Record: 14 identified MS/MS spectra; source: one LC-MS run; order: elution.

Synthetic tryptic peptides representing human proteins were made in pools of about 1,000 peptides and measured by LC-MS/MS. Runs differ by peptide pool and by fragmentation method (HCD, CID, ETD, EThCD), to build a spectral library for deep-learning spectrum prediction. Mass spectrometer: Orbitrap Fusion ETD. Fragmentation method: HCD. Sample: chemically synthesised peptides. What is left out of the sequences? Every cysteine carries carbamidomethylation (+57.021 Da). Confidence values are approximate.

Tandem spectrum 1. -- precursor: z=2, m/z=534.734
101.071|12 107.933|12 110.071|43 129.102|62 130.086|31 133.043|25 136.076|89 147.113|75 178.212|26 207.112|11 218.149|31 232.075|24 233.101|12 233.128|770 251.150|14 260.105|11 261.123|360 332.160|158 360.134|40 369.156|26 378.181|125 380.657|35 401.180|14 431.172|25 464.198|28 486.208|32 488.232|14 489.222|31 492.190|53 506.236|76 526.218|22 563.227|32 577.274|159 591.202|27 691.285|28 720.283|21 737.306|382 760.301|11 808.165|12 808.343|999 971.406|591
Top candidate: PYACAQCAK [secure, 99%]
Fragment annotation:
101.071,imm(Q)
129.102,y1-H2O
130.086,y1-NH3
133.043,imm(C(cam))
136.076,imm(Y)
147.113,y1
218.149,y2
232.075,internal AC
233.128,a2
261.123,b2
332.160,b3
360.134,internal CAQ
369.156,y6²⁺
378.181,y3
431.172,internal ACAQ
464.198,a4
486.208,y8²⁺
488.232,y4-H2O
492.190,b4
506.236,y4
526.218,prec-NH3²⁺
563.227,b5
577.274,y5
691.285,b6
720.283,y6-NH3
737.306,y6
808.343,y7
971.406,y8

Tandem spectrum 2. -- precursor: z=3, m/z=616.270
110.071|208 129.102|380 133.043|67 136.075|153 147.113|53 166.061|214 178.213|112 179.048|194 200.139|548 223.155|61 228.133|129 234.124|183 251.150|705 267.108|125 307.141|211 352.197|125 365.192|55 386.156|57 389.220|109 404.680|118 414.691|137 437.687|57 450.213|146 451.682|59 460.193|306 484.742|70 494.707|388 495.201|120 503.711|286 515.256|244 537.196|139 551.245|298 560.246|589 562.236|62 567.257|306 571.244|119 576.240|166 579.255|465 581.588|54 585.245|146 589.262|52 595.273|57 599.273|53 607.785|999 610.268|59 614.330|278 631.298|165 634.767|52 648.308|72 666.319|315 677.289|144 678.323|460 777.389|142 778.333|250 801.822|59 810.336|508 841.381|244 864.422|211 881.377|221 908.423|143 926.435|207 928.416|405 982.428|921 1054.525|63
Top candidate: NIHEHCQSYVEM[Oxidation]QR [secure, 99%]
Cleavage: one end was not made by the enzyme
Fragment annotation:
110.071,imm(H)
133.043,imm(C(cam))
136.075,imm(Y)
200.139,a2
228.133,b2
307.141,b5-H2O²⁺
365.192,b3
450.213,y3
451.682,b7-NH3²⁺
460.193,b7²⁺
494.707,b8-H2O²⁺
495.201,b8-NH3²⁺
503.711,b8²⁺
515.256,y4-CH4SO
562.236,y4-NH3
576.240,b9-H2O²⁺
579.255,y4
585.245,b9²⁺
610.268,prec-H2O³⁺
614.330,y5-CH4SO
631.298,b5
634.767,b10²⁺
677.289,y10²⁺
678.323,y5
777.389,y6-CH4SO
778.333,y12-CH4SO²⁺
801.822,y12-NH3²⁺
810.336,y12²⁺
841.381,y6
864.422,y7-CH4SO
928.416,y7

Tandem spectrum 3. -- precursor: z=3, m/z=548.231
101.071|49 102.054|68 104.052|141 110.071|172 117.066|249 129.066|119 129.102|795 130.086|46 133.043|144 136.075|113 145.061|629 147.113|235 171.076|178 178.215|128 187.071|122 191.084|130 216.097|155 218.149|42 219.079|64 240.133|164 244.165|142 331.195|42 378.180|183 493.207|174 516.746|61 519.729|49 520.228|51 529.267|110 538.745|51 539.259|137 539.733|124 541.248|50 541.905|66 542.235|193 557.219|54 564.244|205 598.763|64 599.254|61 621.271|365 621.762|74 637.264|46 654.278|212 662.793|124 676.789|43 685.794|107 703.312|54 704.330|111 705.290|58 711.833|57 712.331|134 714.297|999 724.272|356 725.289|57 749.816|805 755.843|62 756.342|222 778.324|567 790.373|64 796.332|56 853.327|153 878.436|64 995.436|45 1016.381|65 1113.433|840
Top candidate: SGAGEKPYECADCAK [secure, 99%]
Cleavage: one end was not made by the enzyme
Fragment annotation:
101.071,internal GA-CO
102.054,imm(E)
117.066,a2
129.066,internal GA
129.102,y1-H2O
130.086,y1-NH3
133.043,imm(C(cam))
136.075,imm(Y)
145.061,b2
147.113,y1
187.071,internal GE
216.097,b3
218.149,y2
378.180,y3
493.207,y4
542.235,prec-H2O³⁺
557.219,y9²⁺
564.244,y5
621.271,y10²⁺
621.762,y10²⁺ isotope
676.789,y11-H2O²⁺
685.794,y11²⁺
705.290,y12-H2O²⁺
714.297,y12²⁺
724.272,y6
749.816,y13²⁺
778.324,y14²⁺
790.373,b8
853.327,y7
1016.381,y8
1113.433,y9

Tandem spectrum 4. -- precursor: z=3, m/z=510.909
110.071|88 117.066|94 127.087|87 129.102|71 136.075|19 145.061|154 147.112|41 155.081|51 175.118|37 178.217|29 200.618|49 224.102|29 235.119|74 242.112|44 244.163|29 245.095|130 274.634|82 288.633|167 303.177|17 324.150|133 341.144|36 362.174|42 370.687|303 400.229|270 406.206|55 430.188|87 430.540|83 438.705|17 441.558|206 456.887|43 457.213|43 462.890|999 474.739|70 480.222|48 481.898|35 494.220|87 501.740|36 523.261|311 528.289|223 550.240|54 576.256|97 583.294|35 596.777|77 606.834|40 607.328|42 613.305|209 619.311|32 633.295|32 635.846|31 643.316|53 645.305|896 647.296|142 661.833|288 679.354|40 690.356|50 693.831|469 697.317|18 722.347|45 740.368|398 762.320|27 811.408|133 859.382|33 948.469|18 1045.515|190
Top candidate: SGPPM[Oxidation]PHAPDQPGAR [secure, 99%]
Cleavage: one end was not made by the enzyme
Fragment annotation:
110.071,imm(H)
117.066,a2
127.087,internal GP-CO
145.061,b2
155.081,internal GP
175.118,y1
200.618,y4²⁺
224.102,b3-H2O
235.119,internal PH
242.112,b3
245.095,internal PM[Oxidation]
303.177,y3
341.144,internal PDQ
362.174,y7-NH3²⁺
370.687,y7²⁺
400.229,y4
406.206,y8²⁺
430.540,y12³⁺
462.890,y13³⁺
474.739,y9²⁺
481.898,y14³⁺
523.261,y10²⁺
528.289,y5
550.240,internal PM[Oxidation]PHA
576.256,internal PPM[Oxidation]PH
596.777,y11²⁺
613.305,y12-CH4SO²⁺
643.316,y6
645.305,y12²⁺
647.296,internal PPM[Oxidation]PHA
661.833,y13-CH4SO²⁺
693.831,y13²⁺
722.347,y14²⁺
740.368,y7
811.408,y8
948.469,y9
1045.515,y10

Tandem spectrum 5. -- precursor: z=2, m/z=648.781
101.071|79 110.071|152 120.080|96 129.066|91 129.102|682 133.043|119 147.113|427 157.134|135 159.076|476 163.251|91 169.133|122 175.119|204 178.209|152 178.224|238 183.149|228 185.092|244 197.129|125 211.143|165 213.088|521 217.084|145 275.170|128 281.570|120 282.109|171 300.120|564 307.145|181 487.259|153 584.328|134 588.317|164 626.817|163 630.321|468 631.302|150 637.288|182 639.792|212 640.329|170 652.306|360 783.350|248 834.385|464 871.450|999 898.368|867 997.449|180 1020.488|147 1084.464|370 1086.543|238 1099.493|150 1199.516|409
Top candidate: PDSVDMTSAM[Oxidation]AR [probable, 95%]
Cleavage: one end was not made by the enzyme
Fragment annotation:
175.119,y1
185.092,a2
213.088,b2
282.109,b3-H2O
300.120,b3
487.259,y5-CH4SO
588.317,y6-CH4SO
652.306,y6
783.350,y7
834.385,y8-CH4SO
898.368,y8
997.449,y9
1020.488,y10-CH4SO
1084.464,y10
1199.516,y11

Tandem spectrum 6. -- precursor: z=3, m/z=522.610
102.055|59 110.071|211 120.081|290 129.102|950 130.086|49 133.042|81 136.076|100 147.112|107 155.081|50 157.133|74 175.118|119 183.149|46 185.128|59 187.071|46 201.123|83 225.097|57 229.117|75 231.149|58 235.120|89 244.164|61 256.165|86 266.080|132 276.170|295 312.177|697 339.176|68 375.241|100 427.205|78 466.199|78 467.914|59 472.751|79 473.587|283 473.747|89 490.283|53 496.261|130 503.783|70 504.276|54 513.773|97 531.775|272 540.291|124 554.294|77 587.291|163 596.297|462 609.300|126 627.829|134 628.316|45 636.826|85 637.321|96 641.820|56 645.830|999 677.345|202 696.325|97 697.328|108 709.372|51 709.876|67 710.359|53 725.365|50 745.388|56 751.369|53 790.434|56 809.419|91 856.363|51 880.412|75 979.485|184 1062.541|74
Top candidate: FKVEASNLHLDHR [secure, 99%]
Cleavage: one end was not made by the enzyme
Fragment annotation:
102.055,imm(E)
110.071,imm(H)
120.081,imm(F)
175.118,y1
201.123,internal VE-CO
229.117,internal VE
276.170,b2
312.177,y2
339.176,y5²⁺
375.241,b3
427.205,y3
473.587,y12³⁺
496.261,y8²⁺
504.276,b4
513.773,b9²⁺
531.775,y9²⁺
540.291,y4
587.291,y10-H2O²⁺
596.297,y10²⁺
627.829,b11²⁺
636.826,y11-H2O²⁺
637.321,y11-NH3²⁺
645.830,y11²⁺
677.345,y5
709.876,y12²⁺
790.434,y6
1062.541,y9

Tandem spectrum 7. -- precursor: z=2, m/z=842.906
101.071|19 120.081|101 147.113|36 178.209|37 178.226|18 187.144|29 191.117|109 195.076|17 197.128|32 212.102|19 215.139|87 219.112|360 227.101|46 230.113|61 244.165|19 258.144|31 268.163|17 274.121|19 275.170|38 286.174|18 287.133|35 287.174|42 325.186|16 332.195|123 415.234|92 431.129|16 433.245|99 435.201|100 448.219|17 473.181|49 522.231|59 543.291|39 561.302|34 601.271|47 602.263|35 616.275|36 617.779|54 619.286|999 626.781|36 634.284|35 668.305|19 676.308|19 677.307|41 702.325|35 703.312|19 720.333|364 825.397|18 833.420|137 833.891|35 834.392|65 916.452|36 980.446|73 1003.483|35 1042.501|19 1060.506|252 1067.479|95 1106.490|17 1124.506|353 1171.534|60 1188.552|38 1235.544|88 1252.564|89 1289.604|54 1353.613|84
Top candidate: FALTQGSM[Oxidation]ITPSCQK [secure, 99%]
Cleavage: one end was not made by the enzyme
Fragment annotation:
101.071,imm(Q)
120.081,imm(F)
147.113,y1
187.144,internal LT-CO
191.117,a2
197.128,internal LT-H2O
212.102,internal TQ-H2O
215.139,internal LT
219.112,b2
230.113,internal TQ
258.144,y2-NH3
268.163,internal ALT-H2O
275.170,y2
286.174,internal ALT
287.133,internal TQG
332.195,b3
415.234,b4-H2O
433.245,b4
435.201,y3
473.181,internal PSCQ
522.231,y4
543.291,b5-H2O
561.302,b5
601.271,y5-H2O
602.263,y5-NH3
617.779,y11-H2O²⁺
619.286,y5
626.781,y11²⁺
668.305,y12-H2O²⁺
677.307,y12²⁺
702.325,y6-H2O
703.312,y6-NH3
720.333,y6
833.420,y7
833.891,prec-H2O²⁺
834.392,prec-NH3²⁺
916.452,y8-CH4SO
980.446,y8
1003.483,y9-CH4SO
1060.506,y10-CH4SO
1067.479,y9
1106.490,y10-H2O
1124.506,y10
1188.552,y11-CH4SO
1235.544,y11-NH3
1252.564,y11
1289.604,y12-CH4SO
1353.613,y12

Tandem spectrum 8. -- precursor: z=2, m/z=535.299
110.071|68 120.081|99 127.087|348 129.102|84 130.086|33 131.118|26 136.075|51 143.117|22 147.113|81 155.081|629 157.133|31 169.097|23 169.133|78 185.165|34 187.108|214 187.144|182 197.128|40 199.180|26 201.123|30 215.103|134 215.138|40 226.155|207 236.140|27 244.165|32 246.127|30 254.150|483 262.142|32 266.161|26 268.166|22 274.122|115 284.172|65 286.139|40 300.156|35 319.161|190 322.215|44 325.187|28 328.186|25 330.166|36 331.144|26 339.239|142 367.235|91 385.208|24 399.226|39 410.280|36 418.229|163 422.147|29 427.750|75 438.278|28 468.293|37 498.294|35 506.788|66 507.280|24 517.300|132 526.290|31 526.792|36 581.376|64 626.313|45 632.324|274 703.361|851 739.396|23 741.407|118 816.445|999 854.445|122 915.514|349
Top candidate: GPVLADVVGDK [secure, 99%]
Cleavage: one end was not made by the enzyme
Fragment annotation:
127.087,a2
129.102,y1-H2O
130.086,y1-NH3
147.113,y1
155.081,b2
169.133,internal PV-CO
187.108,internal DV-CO
197.128,internal PV
215.103,internal DV
226.155,a3
236.140,b3-H2O
254.150,b3
262.142,y2
286.139,internal ADV
300.156,internal LAD
319.161,y3
339.239,a4
367.235,b4
385.208,internal ADVV
399.226,internal VLAD
418.229,y4
506.788,y10²⁺
517.300,y5
526.290,prec-H2O²⁺
526.792,prec-H2O²⁺ isotope
632.324,y6
703.361,y7
816.445,y8
915.514,y9

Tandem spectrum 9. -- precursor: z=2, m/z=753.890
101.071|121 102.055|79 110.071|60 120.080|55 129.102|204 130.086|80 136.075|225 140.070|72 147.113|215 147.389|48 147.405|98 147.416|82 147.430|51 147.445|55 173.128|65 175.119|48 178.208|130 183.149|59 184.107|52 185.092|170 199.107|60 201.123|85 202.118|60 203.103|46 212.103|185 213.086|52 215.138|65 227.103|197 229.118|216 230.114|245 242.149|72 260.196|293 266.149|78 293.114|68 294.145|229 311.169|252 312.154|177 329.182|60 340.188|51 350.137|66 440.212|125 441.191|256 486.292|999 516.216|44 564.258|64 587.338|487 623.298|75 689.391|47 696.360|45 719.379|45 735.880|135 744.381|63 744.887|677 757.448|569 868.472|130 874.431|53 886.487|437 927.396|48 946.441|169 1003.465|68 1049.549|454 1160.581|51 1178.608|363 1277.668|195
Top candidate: QTVEYEGITPELK [secure, 99%]
Cleavage: one end was not made by the enzyme
Fragment annotation:
101.071,a1
102.055,imm(E)
129.102,y1-H2O
130.086,y1-NH3
136.075,imm(Y)
147.113,y1
173.128,internal TV-CO
199.107,internal TP
201.123,internal TV
202.118,a2
212.103,b2-H2O
213.086,b2-NH3
215.138,internal IT
227.103,internal PE
229.118,internal VE
230.114,b2
260.196,y2
293.114,internal EY
311.169,b3-H2O
312.154,b3-NH3
329.182,b3
340.188,internal PEL
350.137,internal YEG
440.212,b4-H2O
441.191,b4-NH3
486.292,y4
587.338,y5
744.887,prec-H2O²⁺
757.448,y7
868.472,y8-H2O
886.487,y8
1003.465,b9-H2O
1049.549,y9
1160.581,y10-H2O
1178.608,y10
1277.668,y11

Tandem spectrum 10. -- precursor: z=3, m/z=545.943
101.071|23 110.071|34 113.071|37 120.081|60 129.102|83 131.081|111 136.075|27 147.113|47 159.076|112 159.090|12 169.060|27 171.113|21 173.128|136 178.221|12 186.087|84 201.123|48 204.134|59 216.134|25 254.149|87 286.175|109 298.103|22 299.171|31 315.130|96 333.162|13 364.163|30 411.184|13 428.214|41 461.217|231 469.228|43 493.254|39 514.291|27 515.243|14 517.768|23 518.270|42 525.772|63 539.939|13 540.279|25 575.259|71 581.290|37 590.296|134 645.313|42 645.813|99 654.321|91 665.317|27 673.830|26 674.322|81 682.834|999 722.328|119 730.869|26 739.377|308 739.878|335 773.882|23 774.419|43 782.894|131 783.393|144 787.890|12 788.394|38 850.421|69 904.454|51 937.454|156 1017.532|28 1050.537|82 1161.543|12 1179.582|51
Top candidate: ASIGQELSKFNPCGK [secure, 99%]
Cleavage: one end was not made by the enzyme
Fragment annotation:
101.071,imm(Q)
120.081,imm(F)
129.102,y1-H2O
131.081,a2
147.113,y1
159.076,b2
171.113,internal IG
173.128,internal SI-CO
186.087,internal GQ
201.123,internal SI
204.134,y2
216.134,internal SK
254.149,b3-H2O
299.171,internal IGQ
315.130,internal GQE
364.163,y3
428.214,internal IGQE
461.217,y4
469.228,y8²⁺
493.254,y13³⁺
525.772,y9²⁺
539.939,prec-H2O³⁺
540.279,prec-H2O³⁺ isotope
575.259,y5
581.290,y10-H2O²⁺
590.296,y10²⁺
645.313,y11-H2O²⁺
645.813,y11-NH3²⁺
654.321,y11²⁺
673.830,y12-H2O²⁺
674.322,y12-NH3²⁺
682.834,y12²⁺
722.328,y6
730.869,y13-NH3²⁺
739.377,y13²⁺
739.878,y13²⁺ isotope
773.882,y14-H2O²⁺
782.894,y14²⁺
783.393,y14²⁺ isotope
850.421,y7
937.454,y8
1050.537,y9
1179.582,y10

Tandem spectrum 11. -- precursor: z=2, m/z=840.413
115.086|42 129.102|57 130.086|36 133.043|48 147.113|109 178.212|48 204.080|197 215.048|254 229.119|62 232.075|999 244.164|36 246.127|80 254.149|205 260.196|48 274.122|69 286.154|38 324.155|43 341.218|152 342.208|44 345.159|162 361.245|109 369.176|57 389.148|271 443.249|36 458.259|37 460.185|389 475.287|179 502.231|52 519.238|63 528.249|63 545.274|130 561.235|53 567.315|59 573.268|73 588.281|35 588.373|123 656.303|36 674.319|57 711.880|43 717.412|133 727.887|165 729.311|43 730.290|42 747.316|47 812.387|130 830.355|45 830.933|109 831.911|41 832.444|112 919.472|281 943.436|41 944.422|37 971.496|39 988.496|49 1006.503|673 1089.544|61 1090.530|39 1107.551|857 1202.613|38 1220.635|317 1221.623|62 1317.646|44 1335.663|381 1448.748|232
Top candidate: ACLDLTSSDELNTIK [secure, 99%]
Cleavage: one end was not made by the enzyme
Fragment annotation:
129.102,y1-H2O
130.086,y1-NH3
133.043,imm(C(cam))
147.113,y1
204.080,a2
229.119,internal LD
232.075,b2
246.127,internal CL-CO
260.196,y2
274.122,internal CL
345.159,b3
361.245,y3
389.148,internal CLD
443.249,internal LDLT
458.259,y4-NH3
460.185,b4
475.287,y4
502.231,internal CLDL
545.274,y10-H2O²⁺
573.268,b5
588.373,y5
656.303,b6-H2O
674.319,b6
717.412,y6
832.444,y7
919.472,y8
988.496,y9-H2O
1006.503,y9
1089.544,y10-H2O
1090.530,y10-NH3
1107.551,y10
1220.635,y11
1221.623,y11 isotope
1317.646,y12-H2O
1335.663,y12
1448.748,y13

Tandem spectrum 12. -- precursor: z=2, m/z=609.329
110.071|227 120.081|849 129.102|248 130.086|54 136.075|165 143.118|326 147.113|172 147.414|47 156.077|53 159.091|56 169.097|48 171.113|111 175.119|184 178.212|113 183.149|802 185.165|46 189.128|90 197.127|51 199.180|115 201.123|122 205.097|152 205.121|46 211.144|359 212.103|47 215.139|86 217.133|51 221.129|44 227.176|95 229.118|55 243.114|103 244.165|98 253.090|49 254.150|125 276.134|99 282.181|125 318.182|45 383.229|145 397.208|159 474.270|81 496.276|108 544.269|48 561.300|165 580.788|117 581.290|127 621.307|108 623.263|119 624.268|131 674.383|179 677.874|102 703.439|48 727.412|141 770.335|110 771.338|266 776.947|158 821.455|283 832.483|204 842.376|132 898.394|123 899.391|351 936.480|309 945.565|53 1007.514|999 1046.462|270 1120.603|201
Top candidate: PIADFLSVAER [secure, 99%]
Cleavage: one end was not made by the enzyme
Fragment annotation:
120.081,imm(F)
143.118,internal VA-CO
171.113,internal VA
175.119,y1
183.149,a2
201.123,internal LS
211.144,b2
282.181,b3
397.208,b4
474.270,y4
544.269,b5
561.300,y5
674.383,y6
821.455,y7
936.480,y8
1007.514,y9
1120.603,y10

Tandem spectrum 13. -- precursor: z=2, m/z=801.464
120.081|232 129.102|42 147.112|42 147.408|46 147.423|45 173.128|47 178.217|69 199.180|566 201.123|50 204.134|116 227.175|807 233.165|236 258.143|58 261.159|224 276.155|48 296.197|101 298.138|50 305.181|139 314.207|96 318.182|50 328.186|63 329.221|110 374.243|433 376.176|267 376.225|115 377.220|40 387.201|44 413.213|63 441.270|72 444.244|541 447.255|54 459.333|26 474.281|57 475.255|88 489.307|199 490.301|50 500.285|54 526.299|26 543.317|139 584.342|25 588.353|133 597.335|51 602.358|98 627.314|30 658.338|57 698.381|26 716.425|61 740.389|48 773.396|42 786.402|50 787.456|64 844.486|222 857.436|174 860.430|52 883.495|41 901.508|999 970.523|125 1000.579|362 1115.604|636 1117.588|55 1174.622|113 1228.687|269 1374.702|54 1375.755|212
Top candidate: LFLLDVGGAQVLATGK [secure, 99%]
Cleavage: one end was not made by the enzyme
Fragment annotation:
120.081,imm(F)
129.102,y1-H2O
147.112,y1
199.180,internal LL-CO
204.134,y2
227.175,internal LL
233.165,a2
261.159,b2
305.181,y3
328.186,internal LDV
374.243,b3
441.270,internal LLDV
489.307,y5
584.342,b5-H2O
602.358,b5
716.425,y7
787.456,y8
844.486,y9
883.495,y10-H2O
901.508,y10
1000.579,y11
1115.604,y12
1228.687,y13

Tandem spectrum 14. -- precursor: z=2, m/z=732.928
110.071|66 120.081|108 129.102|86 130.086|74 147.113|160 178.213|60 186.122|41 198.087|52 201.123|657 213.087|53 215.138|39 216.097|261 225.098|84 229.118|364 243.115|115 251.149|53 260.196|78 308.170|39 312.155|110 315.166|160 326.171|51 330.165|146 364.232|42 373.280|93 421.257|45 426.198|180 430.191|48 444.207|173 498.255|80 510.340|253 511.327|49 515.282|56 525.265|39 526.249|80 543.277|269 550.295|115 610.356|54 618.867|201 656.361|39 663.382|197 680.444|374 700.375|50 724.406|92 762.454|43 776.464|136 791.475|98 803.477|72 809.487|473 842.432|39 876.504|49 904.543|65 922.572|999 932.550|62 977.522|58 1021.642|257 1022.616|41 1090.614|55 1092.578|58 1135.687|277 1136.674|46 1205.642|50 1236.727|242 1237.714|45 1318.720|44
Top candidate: DITNVLEGIHLIK [secure, 99%]
Cleavage: one end was not made by the enzyme
Fragment annotation:
110.071,imm(H)
129.102,y1-H2O
130.086,y1-NH3
147.113,y1
198.087,internal TN-H2O
201.123,a2
215.138,internal IT
216.097,internal TN
229.118,b2
251.149,internal IH
260.196,y2
308.170,internal GIH
312.155,b3-H2O
315.166,internal TNV
330.165,b3
364.232,internal IHL
373.280,y3
421.257,internal GIHL
426.198,b4-H2O
444.207,b4
510.340,y4
511.327,y9²⁺
515.282,a5
525.265,b5-H2O
526.249,b5-NH3
543.277,b5
610.356,y11-NH3²⁺
618.867,y11²⁺
656.361,b6
680.444,y6
724.406,prec-NH3²⁺
791.475,y7-H2O
809.487,y7
842.432,b8
922.572,y8
1021.642,y9
1092.578,b10
1135.687,y10
1136.674,y10 isotope
1205.642,b11
1236.727,y11
1237.714,y11 isotope
1318.720,b12